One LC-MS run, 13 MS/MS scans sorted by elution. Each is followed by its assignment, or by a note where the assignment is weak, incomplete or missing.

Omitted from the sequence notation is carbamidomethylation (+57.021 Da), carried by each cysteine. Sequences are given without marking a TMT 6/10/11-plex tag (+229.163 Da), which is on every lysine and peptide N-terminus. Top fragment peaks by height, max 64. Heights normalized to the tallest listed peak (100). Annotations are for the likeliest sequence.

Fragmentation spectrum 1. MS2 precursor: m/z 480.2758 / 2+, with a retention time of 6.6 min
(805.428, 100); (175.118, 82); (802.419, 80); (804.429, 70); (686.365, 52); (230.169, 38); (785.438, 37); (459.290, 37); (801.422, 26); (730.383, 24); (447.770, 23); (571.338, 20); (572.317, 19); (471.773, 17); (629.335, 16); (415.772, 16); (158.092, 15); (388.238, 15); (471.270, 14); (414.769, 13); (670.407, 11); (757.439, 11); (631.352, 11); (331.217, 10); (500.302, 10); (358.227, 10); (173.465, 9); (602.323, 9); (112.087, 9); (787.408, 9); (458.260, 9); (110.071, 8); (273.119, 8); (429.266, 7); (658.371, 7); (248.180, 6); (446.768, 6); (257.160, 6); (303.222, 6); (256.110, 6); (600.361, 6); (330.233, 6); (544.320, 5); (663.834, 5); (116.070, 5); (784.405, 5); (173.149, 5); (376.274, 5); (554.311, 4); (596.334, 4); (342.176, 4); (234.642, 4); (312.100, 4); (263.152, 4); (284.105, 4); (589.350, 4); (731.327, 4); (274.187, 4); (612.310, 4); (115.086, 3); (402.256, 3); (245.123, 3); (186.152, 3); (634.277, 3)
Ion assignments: y1 +R at 175.118; y2 +V at 274.187; y6 at 629.335; b1 +T at 331.217; b2 +G at 388.238; b4 +PS at 572.317; b5 +N at 686.365; b6 +V at 785.438; y1-NH3 at 158.092; y2-NH3 at 257.160; y6-NH3 at 612.310; b4-H2O at 554.311; a1 at 303.222; a5 at 658.371; a6 at 757.439; p-H2O(2+) at 471.270; R-NH3 immonium at 112.087; tag ion at 230.169
Best match: TGPSNVR (0.50) or something unlisted (0.50)

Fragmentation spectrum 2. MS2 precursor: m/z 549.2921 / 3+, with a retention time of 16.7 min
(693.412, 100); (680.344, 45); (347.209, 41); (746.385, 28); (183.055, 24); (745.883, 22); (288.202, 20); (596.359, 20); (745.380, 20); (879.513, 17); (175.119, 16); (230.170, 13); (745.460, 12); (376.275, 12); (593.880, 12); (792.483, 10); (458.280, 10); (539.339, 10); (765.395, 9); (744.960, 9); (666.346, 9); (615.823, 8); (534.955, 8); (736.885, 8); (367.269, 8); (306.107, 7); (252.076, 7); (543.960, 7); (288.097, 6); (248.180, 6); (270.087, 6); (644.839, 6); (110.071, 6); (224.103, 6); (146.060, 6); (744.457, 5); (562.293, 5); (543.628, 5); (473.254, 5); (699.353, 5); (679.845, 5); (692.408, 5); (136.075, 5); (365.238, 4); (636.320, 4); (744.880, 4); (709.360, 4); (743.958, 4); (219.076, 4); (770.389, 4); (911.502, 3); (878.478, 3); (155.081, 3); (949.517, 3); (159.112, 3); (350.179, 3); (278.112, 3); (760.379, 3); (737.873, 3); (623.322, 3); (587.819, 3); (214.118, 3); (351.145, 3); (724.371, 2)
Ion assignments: -
Best match: not identified

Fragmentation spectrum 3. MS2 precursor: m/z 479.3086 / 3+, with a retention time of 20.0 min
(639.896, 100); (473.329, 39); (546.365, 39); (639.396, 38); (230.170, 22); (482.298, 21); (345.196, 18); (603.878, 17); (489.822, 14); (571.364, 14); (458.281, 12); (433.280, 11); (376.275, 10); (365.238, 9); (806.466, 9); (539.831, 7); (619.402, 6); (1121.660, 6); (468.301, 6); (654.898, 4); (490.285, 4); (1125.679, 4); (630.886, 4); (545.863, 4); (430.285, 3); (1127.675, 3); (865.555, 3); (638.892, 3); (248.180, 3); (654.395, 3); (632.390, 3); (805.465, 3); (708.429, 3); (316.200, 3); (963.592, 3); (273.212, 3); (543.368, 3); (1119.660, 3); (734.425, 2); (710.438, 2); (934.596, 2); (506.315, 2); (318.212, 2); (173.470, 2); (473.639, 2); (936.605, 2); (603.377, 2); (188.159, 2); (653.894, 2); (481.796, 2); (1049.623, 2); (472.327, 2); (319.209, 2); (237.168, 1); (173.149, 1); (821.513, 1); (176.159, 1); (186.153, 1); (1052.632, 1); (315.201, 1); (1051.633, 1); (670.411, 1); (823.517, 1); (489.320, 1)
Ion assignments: -
Best match: unknown

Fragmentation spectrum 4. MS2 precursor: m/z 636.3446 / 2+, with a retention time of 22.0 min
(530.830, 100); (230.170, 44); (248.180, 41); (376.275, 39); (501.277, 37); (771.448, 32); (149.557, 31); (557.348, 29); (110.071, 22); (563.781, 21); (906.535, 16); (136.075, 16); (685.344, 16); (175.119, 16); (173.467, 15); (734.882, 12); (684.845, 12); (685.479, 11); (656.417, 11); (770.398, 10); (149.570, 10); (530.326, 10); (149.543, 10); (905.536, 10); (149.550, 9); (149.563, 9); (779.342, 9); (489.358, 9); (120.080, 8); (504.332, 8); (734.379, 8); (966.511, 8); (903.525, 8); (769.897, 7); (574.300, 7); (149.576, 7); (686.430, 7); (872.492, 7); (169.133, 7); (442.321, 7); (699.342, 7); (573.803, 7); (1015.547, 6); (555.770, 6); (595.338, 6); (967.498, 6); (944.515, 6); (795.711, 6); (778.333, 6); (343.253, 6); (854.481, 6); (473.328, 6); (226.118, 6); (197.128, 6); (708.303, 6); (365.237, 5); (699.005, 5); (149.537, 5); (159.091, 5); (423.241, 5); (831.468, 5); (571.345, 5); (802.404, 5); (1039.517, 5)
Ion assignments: -
Best match: no reliable match

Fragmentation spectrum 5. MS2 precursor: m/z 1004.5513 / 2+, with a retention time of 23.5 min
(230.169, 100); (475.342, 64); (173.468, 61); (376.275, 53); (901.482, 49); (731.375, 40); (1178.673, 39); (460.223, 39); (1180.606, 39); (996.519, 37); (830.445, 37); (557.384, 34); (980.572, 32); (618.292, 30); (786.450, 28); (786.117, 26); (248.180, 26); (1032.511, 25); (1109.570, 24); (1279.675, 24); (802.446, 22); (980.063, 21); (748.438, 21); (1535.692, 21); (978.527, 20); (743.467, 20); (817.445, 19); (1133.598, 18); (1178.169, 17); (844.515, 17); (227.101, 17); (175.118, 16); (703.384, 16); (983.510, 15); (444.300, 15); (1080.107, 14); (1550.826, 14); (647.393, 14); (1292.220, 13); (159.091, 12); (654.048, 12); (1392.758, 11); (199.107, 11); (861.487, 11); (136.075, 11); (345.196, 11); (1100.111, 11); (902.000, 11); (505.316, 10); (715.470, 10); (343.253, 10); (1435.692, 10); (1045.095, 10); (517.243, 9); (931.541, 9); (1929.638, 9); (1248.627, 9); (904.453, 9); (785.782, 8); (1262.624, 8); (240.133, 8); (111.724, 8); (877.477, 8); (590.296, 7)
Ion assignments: -
Best match: no reliable match

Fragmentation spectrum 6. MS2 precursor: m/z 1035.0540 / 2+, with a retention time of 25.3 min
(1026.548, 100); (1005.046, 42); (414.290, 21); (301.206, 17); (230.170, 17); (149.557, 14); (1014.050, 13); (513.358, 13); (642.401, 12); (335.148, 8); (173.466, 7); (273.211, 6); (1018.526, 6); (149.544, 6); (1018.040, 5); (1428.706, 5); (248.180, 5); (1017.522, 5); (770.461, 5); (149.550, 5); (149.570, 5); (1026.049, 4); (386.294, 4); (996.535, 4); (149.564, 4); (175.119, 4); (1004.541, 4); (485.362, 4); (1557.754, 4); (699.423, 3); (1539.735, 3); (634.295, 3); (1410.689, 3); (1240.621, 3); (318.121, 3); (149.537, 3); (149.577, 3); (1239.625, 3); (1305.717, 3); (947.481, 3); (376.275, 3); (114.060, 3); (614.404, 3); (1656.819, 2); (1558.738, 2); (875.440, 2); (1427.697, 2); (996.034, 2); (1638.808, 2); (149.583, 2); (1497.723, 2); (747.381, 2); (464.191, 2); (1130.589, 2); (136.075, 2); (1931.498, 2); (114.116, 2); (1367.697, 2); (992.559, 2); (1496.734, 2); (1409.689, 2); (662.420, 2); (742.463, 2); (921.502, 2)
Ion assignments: -
Best match: none found

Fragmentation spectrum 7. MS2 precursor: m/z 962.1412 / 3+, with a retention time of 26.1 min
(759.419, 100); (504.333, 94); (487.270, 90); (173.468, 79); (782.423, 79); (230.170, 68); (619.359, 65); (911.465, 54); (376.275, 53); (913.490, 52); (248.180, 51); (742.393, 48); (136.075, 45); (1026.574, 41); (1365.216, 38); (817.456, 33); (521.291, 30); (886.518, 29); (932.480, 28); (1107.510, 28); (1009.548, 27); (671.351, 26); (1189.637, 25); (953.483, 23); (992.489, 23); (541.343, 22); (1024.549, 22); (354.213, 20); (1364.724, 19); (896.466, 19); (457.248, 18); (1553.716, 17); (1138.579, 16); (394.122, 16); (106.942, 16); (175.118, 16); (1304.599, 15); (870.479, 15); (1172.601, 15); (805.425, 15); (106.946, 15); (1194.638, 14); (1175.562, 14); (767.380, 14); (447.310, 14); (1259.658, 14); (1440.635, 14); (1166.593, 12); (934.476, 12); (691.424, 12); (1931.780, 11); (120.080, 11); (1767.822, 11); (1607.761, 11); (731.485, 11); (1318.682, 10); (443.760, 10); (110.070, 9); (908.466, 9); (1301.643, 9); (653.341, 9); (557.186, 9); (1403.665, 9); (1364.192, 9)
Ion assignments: -
Best match: unassigned
A peptide near this m/z would explain some peaks: SGFVEQDDFEGLPVR, 2+, precursor 962.49. Ions: y1 at 175.118; b3 at 521.291; y5 at 541.343; y7 at 817.456; y8 at 932.480; b7 at 992.489; b8 at 1107.510; y10 at 1175.562; y14 at 1607.761

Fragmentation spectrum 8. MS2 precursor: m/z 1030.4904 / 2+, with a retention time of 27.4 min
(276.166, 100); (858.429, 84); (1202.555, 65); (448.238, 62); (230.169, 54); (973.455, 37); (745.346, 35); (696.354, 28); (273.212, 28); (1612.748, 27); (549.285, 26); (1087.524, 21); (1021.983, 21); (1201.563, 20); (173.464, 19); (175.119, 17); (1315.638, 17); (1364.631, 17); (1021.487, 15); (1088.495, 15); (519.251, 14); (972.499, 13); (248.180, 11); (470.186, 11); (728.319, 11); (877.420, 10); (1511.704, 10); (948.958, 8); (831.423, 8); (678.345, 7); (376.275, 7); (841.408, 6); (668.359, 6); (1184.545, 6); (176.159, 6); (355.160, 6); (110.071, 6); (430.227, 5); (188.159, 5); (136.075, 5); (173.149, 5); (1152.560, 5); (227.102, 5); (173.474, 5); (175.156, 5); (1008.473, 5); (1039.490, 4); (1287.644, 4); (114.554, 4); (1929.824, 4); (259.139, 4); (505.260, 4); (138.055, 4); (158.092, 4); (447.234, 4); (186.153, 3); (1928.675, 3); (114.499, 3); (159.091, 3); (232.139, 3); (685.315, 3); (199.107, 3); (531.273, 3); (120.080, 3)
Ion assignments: -
Best match: no peptide assigned

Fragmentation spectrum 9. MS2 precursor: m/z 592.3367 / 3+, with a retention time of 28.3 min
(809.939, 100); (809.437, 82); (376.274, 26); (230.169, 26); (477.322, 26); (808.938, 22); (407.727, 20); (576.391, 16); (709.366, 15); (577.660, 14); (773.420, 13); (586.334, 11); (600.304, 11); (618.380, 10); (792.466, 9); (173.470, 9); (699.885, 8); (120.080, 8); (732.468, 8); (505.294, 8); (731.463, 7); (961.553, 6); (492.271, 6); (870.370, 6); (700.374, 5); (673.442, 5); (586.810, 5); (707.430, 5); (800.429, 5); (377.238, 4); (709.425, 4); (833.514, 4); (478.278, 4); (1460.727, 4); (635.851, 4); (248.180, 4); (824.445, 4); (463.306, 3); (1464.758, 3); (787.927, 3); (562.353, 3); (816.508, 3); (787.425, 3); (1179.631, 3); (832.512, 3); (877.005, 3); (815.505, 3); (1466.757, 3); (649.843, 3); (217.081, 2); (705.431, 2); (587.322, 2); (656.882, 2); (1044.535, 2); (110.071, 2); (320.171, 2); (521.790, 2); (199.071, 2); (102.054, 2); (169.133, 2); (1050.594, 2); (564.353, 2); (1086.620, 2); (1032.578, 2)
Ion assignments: -
Best match: unidentified

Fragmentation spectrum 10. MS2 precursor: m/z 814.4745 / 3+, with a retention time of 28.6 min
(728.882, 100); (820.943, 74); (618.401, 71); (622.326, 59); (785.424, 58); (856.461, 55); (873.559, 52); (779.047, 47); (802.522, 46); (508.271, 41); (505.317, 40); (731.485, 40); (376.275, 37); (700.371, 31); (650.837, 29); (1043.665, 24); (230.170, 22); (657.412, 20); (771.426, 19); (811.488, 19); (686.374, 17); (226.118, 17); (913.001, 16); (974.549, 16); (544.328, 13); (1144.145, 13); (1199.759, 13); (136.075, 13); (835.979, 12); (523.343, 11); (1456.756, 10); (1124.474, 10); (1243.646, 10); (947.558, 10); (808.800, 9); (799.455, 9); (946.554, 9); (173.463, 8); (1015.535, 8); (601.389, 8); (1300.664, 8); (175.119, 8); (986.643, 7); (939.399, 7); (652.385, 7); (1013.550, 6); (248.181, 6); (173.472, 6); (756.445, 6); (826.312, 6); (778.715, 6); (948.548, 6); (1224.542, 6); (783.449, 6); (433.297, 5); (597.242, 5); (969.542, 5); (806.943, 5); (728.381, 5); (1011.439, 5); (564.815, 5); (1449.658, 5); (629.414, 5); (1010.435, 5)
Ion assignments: -
Best match: unknown
A peptide near this m/z would explain some peaks: TTRPAGSDIDGVGIAAILEK, 3+, precursor 814.80. Ions: y1 at 376.275; y2 at 505.317; y3 at 618.401; y4 at 731.485; y5 at 802.522; y6 at 873.559; y7 at 986.643; b8 at 1015.535; y8 at 1043.665; y10 at 1199.759; b10 at 1243.646; b11 at 1300.664; b13 at 1456.756

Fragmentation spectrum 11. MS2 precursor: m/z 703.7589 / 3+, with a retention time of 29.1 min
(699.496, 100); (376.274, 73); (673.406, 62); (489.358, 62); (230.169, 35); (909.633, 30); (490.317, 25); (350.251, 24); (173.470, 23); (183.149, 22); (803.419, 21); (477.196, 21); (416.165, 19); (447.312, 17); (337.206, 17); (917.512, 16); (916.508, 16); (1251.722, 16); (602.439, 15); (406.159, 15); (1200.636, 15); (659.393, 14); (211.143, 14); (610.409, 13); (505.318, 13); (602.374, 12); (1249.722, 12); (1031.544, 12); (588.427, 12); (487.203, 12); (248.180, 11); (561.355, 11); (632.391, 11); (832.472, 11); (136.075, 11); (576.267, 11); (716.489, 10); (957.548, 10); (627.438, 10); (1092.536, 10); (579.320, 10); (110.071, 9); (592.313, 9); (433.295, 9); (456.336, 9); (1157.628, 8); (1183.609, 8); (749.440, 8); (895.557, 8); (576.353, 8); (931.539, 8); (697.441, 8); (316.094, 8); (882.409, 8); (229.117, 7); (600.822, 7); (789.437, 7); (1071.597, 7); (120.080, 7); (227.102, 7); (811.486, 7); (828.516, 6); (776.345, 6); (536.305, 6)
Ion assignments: -
Best match: none found

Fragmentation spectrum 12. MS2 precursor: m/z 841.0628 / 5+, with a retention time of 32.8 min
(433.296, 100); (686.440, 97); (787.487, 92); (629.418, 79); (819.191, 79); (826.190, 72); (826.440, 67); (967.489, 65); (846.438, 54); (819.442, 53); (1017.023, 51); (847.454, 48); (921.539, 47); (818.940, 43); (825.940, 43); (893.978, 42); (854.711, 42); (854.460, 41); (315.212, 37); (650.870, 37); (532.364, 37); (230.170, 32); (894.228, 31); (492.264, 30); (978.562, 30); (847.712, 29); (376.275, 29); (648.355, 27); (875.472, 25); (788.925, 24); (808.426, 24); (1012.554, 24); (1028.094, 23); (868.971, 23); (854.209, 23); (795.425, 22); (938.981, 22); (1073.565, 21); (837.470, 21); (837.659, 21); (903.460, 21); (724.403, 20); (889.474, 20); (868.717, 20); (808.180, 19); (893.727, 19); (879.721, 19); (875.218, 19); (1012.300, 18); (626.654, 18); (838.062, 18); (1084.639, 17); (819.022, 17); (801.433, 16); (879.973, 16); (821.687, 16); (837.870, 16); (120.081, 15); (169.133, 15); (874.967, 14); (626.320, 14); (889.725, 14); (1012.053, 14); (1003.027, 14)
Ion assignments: -
Best match: no peptide assigned

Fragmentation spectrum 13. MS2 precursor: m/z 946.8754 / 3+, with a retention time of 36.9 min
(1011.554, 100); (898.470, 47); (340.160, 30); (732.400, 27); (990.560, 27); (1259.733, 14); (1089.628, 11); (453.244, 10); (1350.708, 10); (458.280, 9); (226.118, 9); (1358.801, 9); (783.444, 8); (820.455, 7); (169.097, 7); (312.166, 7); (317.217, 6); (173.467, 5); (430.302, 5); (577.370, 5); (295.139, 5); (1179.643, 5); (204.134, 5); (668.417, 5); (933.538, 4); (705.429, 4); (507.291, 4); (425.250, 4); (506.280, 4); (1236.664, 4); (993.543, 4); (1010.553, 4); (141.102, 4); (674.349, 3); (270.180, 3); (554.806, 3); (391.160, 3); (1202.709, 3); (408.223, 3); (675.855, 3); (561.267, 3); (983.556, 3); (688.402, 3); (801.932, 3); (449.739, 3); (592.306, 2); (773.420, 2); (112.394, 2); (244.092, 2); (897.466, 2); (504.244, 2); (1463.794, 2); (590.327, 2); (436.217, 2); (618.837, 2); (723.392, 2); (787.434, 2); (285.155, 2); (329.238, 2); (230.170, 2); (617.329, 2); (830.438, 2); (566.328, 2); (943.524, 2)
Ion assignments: -
Best match: unknown

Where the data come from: Sample: Thermochaetoides thermophila. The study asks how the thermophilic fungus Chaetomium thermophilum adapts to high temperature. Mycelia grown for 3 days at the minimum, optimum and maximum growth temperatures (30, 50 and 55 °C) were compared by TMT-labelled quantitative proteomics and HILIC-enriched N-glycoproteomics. Sample conditions: strain: CGMCC 3.17990; material: mycelium; medium: CCM medium; time: 3 days growth; temperature: 30, 50 and 55 °C mixed in one TMT set; fraction: 6. Protein cleavage by trypsin. The fragmentation method was HCD, and the measurements were made on Q Exactive Plus.